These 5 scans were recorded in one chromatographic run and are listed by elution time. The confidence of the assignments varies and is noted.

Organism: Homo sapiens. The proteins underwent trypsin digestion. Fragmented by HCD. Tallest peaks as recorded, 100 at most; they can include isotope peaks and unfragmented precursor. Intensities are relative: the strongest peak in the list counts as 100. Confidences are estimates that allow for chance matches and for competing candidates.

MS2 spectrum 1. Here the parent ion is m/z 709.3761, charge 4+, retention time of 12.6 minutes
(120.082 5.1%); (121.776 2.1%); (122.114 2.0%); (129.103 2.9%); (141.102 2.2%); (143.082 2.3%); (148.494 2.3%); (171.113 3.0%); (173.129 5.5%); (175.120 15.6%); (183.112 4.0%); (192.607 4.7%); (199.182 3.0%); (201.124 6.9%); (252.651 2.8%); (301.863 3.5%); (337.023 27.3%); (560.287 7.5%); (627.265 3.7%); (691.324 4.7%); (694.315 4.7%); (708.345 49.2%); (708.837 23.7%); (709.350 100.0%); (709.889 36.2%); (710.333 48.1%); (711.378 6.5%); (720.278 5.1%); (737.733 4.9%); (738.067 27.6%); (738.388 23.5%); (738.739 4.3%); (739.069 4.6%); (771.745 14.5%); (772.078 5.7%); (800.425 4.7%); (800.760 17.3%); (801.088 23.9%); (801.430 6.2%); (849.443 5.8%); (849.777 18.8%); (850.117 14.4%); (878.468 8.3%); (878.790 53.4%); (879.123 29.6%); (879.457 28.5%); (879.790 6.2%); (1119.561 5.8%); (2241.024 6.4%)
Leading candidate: VTSFSTPPTPERNNRPAFFSPSLKR via the M+1 peak
P(correct): 55%
Also possible: other (confidence 45%)
Measured neutral mass: 2833.475 Da (M+1 peak)
Fragment assignments: imm. F = 120.082; a2 = 173.129; y1 = 175.120; b2-H2O = 183.112; b2 = 201.124; y19+++ = 737.733; y19+++ 13C = 738.067; y21+++ = 800.425; y21+++ 13C = 800.760; y21+++ 13C2 = 801.088; y22+++ = 849.443; y22+++ 13C = 849.777; y22+++ 13C2 = 850.117; y23+++ = 878.468

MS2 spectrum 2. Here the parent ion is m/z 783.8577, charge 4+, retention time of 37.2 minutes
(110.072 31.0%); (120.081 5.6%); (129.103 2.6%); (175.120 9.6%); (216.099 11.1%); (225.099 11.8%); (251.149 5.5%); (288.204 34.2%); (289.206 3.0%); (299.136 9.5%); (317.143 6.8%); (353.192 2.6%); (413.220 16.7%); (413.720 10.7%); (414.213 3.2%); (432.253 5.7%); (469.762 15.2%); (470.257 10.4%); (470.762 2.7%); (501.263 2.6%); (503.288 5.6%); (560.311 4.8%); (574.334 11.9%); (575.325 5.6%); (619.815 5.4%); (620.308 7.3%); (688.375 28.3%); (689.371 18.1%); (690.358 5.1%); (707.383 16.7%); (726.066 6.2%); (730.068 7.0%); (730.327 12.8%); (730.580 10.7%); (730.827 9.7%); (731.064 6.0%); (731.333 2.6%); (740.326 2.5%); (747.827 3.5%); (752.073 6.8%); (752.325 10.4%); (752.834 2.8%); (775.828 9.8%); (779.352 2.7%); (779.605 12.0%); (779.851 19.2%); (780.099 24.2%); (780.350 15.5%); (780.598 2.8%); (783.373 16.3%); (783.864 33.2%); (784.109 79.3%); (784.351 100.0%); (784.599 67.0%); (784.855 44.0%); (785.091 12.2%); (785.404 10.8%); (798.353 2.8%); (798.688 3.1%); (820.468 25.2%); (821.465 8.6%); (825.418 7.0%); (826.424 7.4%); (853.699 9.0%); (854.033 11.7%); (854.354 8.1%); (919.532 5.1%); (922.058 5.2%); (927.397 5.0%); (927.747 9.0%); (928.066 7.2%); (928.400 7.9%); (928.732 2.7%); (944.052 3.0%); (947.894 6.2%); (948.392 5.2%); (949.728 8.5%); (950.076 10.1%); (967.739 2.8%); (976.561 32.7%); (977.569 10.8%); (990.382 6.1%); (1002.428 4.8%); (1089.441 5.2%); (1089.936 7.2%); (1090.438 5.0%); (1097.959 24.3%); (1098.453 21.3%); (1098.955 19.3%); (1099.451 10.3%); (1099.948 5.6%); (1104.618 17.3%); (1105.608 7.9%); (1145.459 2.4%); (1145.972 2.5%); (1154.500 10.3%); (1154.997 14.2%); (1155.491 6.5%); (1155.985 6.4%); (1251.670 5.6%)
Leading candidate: KSHSANDSEEFFREDDGGADLHNATNLR
P(correct): 90%
Molecular formula: C129H194N42O50
Precursor error: +2.8 ppm
Protein's organism: Homo sapiens
Measured neutral mass: 3131.402 Da
Fragment assignments: imm. H = 110.072; imm. F = 120.081; y1 = 175.120; y2 = 288.204; y2 13C = 289.206; b3 = 353.192; y7++ = 413.220; y7++ 13C = 413.720; y8++ = 469.762; y4 = 503.288; y5 = 574.334; y12++ = 619.815; y6 = 688.375; y26++++ = 730.068; b7 = 740.326; precursor-H2O++++ = 779.352; precursor-NH3++++ = 779.605; precursor-NH3++++ 13C = 779.851; precursor-NH3++++ 13C2 = 780.099; precursor-NH3++++ 13C3 = 780.350; y21+++ = 798.353; y21+++ 13C = 798.688; y7 = 825.418; b23+++ = 853.699; b23+++ 13C = 854.033; y25+++ = 927.397; b16++ = 947.894; b16++ 13C = 948.392; b20-NH3++ = 1089.441; b20-NH3++ 13C = 1089.936; b20-NH3++ 13C2 = 1090.438; b20++ = 1097.959; b20++ 13C = 1098.453; b20++ 13C2 = 1098.955; b20++ 13C3 = 1099.451; b21++ = 1154.500; b21++ 13C = 1154.997; b21++ 13C2 = 1155.491; b21++ 13C3 = 1155.985

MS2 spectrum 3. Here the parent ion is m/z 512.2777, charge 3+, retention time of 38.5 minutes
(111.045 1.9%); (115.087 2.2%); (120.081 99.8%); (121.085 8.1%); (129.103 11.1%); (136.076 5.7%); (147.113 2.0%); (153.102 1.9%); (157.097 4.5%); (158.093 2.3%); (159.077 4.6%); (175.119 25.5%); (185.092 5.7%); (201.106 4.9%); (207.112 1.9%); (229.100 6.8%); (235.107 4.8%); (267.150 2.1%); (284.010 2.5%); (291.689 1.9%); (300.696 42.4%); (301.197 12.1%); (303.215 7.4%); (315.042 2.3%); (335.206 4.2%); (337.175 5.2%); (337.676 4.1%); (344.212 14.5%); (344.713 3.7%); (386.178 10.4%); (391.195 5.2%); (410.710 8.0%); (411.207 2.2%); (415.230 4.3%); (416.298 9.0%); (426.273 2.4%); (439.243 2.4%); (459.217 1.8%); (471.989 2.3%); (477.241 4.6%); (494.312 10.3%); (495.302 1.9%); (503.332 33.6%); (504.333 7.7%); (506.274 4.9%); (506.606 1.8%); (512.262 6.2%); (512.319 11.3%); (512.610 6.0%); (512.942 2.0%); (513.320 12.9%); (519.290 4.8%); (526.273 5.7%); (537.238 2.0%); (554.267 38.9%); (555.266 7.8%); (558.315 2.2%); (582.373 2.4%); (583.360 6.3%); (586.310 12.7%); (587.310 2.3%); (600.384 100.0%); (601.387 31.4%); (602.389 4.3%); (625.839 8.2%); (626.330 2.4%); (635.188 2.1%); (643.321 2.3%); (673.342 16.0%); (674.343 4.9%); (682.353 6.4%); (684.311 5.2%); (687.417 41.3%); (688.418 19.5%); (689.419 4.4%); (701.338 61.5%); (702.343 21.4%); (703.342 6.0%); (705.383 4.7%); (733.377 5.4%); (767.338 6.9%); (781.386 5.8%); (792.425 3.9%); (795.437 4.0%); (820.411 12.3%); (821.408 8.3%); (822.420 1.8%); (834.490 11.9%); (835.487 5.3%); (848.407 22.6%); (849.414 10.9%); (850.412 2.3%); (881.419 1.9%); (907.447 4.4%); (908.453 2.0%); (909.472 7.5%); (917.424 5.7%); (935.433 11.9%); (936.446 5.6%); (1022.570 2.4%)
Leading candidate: N(+0.98)NRPAFFSPSLKR
P(correct): 60%
Also possible: NN(+0.98)RPAFFSPSLKR (confidence 40%)
Protein's organism: Homo sapiens
Measured neutral mass: 1533.811 Da
Fragment assignments for the leading candidate: imm. F = 120.081; imm. F 13C = 121.085; SP-CO internal = 157.097; y1-NH3 = 158.093; y1 = 175.119; SP internal = 185.092; FS-CO internal = 207.112; FS internal = 235.107; y5-H2O++ = 291.689; y5++ = 300.696; y5++ 13C = 301.197; y2 = 303.215; y6-H2O++ = 335.206; y6++ = 344.212; y6++ 13C = 344.713; b3 = 386.178; y3 = 416.298; PSLK internal = 426.273; NRPA internal = 439.243; b8-H2O++ = 459.217; y4 = 503.332; y4 13C = 504.333; precursor-H2O+++ = 506.274; precursor-H2O+++ 13C = 506.606; a5 = 526.273; b5-NH3 = 537.238; b5 = 554.267; b5 13C = 555.266; y5-H2O = 582.373; y5-NH3 = 583.360; y5 = 600.384; y5 13C = 601.387; y5 13C2 = 602.389; a6 = 673.342; a6 13C = 674.343; b6-NH3 = 684.311; y6 = 687.417; y6 13C = 688.418; y6 13C2 = 689.419; b6 = 701.338; b6 13C = 702.343; b6 13C2 = 703.342; a7 = 820.411; a7 13C = 821.408; y7 = 834.490; y7 13C = 835.487; b7 = 848.407; b7 13C = 849.414; b7 13C2 = 850.412; a8 = 907.447; a8 13C = 908.453; b8-H2O = 917.424; b8 = 935.433

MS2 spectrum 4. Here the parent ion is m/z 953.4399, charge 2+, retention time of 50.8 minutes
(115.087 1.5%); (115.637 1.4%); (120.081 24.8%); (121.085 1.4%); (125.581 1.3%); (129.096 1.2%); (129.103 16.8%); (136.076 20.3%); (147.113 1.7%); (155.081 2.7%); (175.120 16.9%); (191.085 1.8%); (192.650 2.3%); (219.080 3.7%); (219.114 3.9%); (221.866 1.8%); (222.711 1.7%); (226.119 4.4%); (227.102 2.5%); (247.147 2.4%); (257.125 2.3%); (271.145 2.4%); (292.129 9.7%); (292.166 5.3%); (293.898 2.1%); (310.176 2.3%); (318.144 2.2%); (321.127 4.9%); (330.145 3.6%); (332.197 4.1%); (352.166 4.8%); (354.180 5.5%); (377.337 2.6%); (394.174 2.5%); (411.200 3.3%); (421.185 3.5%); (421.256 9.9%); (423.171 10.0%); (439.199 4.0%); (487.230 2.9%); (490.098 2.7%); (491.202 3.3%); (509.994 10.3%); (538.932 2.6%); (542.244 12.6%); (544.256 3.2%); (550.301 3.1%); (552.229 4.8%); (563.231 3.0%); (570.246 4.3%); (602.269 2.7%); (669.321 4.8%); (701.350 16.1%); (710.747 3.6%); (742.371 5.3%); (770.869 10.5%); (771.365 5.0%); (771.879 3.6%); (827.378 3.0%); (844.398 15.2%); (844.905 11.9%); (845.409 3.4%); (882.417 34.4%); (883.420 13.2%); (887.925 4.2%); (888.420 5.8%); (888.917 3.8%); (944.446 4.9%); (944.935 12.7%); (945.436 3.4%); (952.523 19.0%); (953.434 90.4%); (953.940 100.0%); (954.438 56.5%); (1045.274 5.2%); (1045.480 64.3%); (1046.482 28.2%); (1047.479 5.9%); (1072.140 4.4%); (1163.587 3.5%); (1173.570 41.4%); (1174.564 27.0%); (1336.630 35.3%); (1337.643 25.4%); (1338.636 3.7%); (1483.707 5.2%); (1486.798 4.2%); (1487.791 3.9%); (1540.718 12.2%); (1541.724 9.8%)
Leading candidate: MSFGFYKYSNMEFVR
P(correct): 99%
Molecular formula: C89H124N20O23S2
Precursor error: +3.3 ppm
Protein's organism: Homo sapiens
Measured neutral mass: 1904.865 Da
Fragment assignments: imm. F = 120.081; imm. F 13C = 121.085; imm. Y = 136.076; y1 = 175.120; a2 = 191.085; b2 = 219.080; FV internal = 247.147; SFG internal = 292.129; YK internal = 292.166; FGF internal = 352.166; y3 = 421.256; b4 = 423.171; SFGF internal = 439.199; a5 = 542.244; y4 = 550.301; b5-H2O = 552.229; b5 = 570.246; y12++ = 770.869; y12++ 13C = 771.365; y13++ = 844.398; y13++ 13C = 844.905; y13++ 13C2 = 845.409; y7 = 882.417; y7 13C = 883.420; y14++ = 887.925; y14++ 13C = 888.420; y14++ 13C2 = 888.917; precursor-H2O++ = 944.446; precursor-NH3++ = 944.935; precursor-NH3++ 13C = 945.436; precursor++ = 953.434; precursor++ 13C = 953.940; precursor++ 13C2 = 954.438; y8 = 1045.480; y8 13C = 1046.482; y8 13C2 = 1047.479; y9 = 1173.570; y9 13C = 1174.564; y10 = 1336.630; y10 13C = 1337.643; y10 13C2 = 1338.636; y11 = 1483.707; y12 = 1540.718; y12 13C = 1541.724

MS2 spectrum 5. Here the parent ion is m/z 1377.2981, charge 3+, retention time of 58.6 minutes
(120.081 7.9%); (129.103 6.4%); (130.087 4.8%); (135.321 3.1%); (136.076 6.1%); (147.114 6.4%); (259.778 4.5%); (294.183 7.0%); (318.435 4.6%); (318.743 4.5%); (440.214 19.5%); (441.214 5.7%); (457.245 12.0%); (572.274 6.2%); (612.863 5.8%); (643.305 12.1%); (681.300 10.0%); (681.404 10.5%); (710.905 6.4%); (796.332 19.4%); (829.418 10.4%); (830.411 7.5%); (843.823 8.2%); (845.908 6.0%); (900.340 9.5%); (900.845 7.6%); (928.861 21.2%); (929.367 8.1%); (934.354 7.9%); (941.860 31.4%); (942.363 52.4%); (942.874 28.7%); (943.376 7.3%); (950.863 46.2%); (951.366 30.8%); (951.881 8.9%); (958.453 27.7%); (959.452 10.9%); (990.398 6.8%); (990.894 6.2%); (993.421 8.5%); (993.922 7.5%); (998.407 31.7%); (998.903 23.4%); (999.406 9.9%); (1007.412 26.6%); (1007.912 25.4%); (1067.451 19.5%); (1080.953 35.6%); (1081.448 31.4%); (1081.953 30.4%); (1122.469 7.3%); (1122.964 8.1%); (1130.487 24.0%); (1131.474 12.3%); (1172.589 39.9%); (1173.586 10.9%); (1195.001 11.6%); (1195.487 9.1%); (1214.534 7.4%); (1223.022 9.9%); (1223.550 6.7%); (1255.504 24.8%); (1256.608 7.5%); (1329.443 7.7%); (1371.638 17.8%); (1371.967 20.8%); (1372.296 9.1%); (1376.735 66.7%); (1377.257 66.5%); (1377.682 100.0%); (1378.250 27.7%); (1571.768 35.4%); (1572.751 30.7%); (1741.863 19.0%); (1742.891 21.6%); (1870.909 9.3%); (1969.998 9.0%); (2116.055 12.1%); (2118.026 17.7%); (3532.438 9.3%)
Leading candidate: DQGSRHDSEQDNSDNNTIFVQGLGENVTIESVADYFK via the M+1 peak
P(correct): 85%
Also possible: other (confidence 15%)
Molecular formula: C173H262N50O68
Protein's organism: Homo sapiens
Measured neutral mass: 4128.872 Da (M+1 peak)
Fragment assignments: imm. F = 120.081; y1-H2O = 129.103; y1-NH3 = 130.087; imm. Y = 136.076; y1 = 147.114; y2 = 294.183; y3-NH3 = 440.214; y3-NH3 13C = 441.214; y3 = 457.245; y4 = 572.274; y5 = 643.305; b6 = 681.300; b7 = 796.332; y7 = 829.418; b16++ = 900.340; b16++ 13C = 900.845; b17-H2O++ = 941.860; b17-NH3++ = 942.363; b17++ = 950.863; b17++ 13C = 951.366; y8 = 958.453; y8 13C = 959.452; b18-H2O++ = 998.407; b18-H2O++ 13C = 998.903; b18-H2O++ 13C2 = 999.406; b18++ = 1007.412; b18++ 13C = 1007.912; b19++ = 1080.953; b19++ 13C = 1081.448; b19++ 13C2 = 1081.953; b10-H2O = 1122.469; b20++ = 1130.487; y10 = 1172.589; y10 13C = 1173.586; b22++ = 1223.022; b11 = 1255.504; y14 = 1571.768; y16 = 1741.863; y19 = 2116.055